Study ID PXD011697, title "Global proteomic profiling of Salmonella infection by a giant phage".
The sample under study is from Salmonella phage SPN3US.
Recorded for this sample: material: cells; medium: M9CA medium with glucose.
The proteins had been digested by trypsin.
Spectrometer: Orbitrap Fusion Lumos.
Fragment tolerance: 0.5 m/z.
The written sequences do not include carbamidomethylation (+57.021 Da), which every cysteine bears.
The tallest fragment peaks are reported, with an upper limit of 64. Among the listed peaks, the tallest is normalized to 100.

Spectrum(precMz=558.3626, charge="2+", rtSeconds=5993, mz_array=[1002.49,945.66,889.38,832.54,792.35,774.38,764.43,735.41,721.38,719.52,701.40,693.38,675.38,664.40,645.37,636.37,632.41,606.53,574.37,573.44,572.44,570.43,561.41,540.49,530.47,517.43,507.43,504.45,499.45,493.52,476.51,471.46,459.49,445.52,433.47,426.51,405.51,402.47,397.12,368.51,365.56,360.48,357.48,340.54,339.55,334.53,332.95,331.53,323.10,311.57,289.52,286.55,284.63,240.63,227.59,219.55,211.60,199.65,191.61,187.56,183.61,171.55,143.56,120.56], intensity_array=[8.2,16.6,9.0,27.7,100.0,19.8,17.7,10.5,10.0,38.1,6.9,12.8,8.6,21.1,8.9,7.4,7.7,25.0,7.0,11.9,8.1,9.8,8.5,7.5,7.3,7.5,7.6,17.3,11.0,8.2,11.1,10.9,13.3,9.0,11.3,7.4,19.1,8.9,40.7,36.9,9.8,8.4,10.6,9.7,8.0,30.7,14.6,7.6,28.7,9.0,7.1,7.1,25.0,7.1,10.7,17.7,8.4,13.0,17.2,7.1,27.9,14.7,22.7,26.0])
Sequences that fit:
  GILLLLQAFK: firm
Mods: none
Calculated mass: 1114.7114 Da
Precursor mass error: -0.7 ppm
Matched peaks: y6^2 at 360.48; b4 at 397.12; y4 at 493.52; y5 at 606.53; y6-18 at 701.40; y6 at 719.52; y7 at 832.54; y8 at 945.66